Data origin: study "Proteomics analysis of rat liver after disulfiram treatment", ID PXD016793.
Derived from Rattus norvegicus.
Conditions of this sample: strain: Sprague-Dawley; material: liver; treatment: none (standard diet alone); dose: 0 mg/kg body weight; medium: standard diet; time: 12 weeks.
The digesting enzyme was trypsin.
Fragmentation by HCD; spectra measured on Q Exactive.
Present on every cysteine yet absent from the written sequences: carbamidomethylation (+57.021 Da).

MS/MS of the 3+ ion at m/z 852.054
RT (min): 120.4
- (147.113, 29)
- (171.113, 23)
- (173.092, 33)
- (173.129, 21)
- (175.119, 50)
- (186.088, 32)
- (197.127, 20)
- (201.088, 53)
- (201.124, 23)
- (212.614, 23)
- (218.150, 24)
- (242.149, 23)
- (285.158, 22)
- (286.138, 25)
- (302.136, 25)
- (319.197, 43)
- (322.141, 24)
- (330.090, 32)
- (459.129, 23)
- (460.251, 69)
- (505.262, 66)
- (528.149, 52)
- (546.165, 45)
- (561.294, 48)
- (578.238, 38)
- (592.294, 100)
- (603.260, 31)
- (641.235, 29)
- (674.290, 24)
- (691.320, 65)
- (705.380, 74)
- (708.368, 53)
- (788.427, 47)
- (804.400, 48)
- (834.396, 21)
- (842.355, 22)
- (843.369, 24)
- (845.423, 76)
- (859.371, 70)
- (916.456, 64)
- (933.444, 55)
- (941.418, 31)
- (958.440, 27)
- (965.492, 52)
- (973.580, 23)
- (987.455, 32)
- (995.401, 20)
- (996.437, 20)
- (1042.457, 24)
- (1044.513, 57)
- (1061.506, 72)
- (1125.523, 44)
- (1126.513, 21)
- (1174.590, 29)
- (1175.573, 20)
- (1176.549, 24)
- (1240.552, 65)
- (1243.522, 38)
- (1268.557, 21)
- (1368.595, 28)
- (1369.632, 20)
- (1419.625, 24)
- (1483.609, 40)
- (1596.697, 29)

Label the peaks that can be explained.
* 592.294 = y6
* 705.380 = y7
* 859.371 = b9
* 505.262 = y5
* 1240.552 = y11
* 201.088 = b2
* 965.492 = y9
* 1125.523 = y10
* 319.197 = y3
* 173.092 = a2
* 603.260 = b6
* 941.418 = b10-NH3
* 1596.697 = y15
* 147.113 = y1
* 1368.595 = y13
* 958.440 = b10
* 302.136 = b3
* 286.138 = DVA internal
* 218.150 = y2
* 674.290 = b7
* 1176.549 = y11-CH4SO
* 201.124 = y2-NH3
* 842.355 = b9-NH3
* 285.158 = VAN internal
* 834.396 = y8-H2O

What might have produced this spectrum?
AETSDVANAVLDGADCIM(ox)LSGETAK - highly likely, 90%

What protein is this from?
Pyruvate kinase PKLR (Pklr, P12928), residues 386 to 410.

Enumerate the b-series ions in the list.
b2, b3, b6, b7, b9 and b10.

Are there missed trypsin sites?
No missed sites.